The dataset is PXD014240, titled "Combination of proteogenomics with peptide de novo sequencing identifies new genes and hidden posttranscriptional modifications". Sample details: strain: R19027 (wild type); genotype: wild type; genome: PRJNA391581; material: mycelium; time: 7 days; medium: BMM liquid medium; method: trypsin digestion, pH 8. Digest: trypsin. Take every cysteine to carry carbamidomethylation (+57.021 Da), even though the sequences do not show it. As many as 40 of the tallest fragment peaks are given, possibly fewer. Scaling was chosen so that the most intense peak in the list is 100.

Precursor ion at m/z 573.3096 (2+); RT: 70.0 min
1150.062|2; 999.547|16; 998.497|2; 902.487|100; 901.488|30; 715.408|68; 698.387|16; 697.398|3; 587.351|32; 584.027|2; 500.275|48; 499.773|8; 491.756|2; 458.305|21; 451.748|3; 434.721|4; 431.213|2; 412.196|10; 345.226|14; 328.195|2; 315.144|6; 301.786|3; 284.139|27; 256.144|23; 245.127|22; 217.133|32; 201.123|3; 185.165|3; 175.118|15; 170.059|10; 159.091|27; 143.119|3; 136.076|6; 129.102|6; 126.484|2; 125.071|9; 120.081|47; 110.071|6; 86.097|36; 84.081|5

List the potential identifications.
FPWQELGLR
Assignment confidence: 0.99

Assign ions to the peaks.
y6: 715.41
imm(F): 120.08
imm(L/I): 86.10
y5: 587.35
a2: 217.13
y7: 901.49
imm(W): 159.09
internal PW: 284.14
internal PW-CO: 256.14
b2: 245.13
y4: 458.31
y6-NH3: 698.39
y1: 175.12
y3: 345.23
internal PWQ: 412.20
y8²⁺: 499.77
internal WQ: 315.14
y6-H2O: 697.40
b3: 431.21
y3-NH3: 328.20

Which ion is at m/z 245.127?
You are looking at b2 at m/z 245.127, which corresponds to the first 2 residues (FP), charge 1+.